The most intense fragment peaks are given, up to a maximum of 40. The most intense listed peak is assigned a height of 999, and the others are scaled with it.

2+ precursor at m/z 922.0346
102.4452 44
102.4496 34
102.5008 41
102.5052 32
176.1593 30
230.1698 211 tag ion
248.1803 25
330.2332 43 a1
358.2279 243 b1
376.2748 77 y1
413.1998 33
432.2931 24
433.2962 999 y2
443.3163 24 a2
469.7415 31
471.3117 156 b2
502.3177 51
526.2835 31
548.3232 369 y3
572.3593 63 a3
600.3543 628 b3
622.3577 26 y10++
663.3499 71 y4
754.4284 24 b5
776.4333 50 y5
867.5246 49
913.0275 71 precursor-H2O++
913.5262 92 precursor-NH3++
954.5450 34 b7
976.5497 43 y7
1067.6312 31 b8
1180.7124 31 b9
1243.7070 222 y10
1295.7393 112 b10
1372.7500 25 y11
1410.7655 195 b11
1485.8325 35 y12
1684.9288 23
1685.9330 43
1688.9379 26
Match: [+229.1629]-QLEPGLSIIDN[+0.9840]GK[+229.1629], 99%
Modifications: a TMT 6/10/11-plex tag on the N-terminus, deamidation on N11 and a TMT 6/10/11-plex tag on K13 | Molecular formula: C76[13C]8H141N17[15N]2O26 | Mass error: +2.3 ppm | Bonds covered: 11 of 12 | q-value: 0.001 | Taxon: Oceanidesulfovibrio marinus | Neutral mass: 1842.055 Da | Stretches of unproven order: P4-G5

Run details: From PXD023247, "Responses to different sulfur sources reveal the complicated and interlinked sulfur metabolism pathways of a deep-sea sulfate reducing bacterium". Biological source: Oceanidesulfovibrio marinus. Experimental condition: run type: fraction series; strain: CS1; material: cells. Cleaved with trypsin. MS2 spectra: HCD, acquired on Q Exactive Plus.